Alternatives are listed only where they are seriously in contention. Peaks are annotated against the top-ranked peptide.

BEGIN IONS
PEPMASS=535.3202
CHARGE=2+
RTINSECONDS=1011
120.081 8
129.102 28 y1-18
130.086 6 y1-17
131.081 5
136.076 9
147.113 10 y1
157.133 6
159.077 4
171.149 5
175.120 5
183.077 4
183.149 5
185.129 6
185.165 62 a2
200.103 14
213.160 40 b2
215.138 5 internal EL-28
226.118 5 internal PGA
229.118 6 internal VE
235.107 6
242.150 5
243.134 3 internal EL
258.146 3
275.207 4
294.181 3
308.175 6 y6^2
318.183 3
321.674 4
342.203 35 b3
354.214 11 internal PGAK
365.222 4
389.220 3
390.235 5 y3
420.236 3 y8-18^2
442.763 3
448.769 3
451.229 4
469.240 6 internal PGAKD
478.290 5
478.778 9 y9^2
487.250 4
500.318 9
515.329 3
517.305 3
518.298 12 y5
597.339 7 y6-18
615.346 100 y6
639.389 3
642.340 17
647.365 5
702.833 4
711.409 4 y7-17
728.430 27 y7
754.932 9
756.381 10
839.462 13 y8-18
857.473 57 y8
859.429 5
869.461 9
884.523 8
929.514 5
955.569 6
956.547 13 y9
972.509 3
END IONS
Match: LVELPGAKDK (prob. 99%)
Modifications: none; Formula: C48H84N12O15; Mass error: +7.4 ppm; Intensity explained: 68%; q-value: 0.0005; Neutral mass: 1068.626 Da; Order not fixed by the main ion series: G6-A7, K8-D9

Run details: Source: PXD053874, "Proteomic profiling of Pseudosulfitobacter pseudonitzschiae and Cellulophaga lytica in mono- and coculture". The study covers Cellulophaga lytica and Pseudosulfitobacter pseudonitzschiae. The sample: material: cells from agar colonies; medium: RMAR agar (1.2% agar). The protease used was trypsin. MS instrument: Orbitrap Exploris 480 | fragmentation: HCD.